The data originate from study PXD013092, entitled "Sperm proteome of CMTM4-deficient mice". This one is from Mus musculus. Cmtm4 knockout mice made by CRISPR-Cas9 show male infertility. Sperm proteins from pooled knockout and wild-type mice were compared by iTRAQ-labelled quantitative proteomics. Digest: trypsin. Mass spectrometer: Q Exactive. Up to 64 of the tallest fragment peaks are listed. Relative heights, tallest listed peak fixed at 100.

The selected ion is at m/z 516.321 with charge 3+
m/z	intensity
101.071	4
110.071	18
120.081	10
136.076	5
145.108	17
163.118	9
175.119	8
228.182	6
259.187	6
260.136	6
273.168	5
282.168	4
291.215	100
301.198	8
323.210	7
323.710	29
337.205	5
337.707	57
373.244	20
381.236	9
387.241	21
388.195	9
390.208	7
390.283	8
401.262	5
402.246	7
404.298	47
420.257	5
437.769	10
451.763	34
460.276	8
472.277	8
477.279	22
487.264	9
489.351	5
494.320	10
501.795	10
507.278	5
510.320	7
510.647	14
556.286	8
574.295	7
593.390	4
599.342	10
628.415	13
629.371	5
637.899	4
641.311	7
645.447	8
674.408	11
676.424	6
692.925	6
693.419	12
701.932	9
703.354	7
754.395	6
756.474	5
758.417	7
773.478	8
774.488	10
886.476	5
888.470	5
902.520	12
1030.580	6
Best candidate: [iTRAQ4plex]-QK[iTRAQ4plex]EVEQLIK[iTRAQ4plex] (0.99)
Chemical formula: C61[13C]9H123N16[15N]3O19 | Calculated mass: 1545.9456 Da | Intensity explained: 53% | Backbone bonds with an ion: 8 of 8 | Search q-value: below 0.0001
Matched peaks:
* 291.22 = y(1)
* 404.30 = y(2)
* 645.45 = y(4)
* 774.49 = y(5)
* 501.80 = y(7)++
* 637.90 = y(8)++
* 273.17 = b(1)
* 674.41 = b(3)
* 337.71 = b(3)++
* 773.48 = b(4)
* 387.24 = b(4)++
* 902.52 = b(5)
* 451.76 = b(5)++
* 1030.58 = b(6)
* 628.42 = y(4)-NH3
* 756.47 = y(5)-H2O
* 507.28 = b(6)-NH3++
* 510.32 = precursor-H2O+++
* 510.65 = precursor-NH3+++
* 402.25 = internal K[iTRAQ4plex]E
* 101.07 = immonium Q
* 145.11 = cleaved tag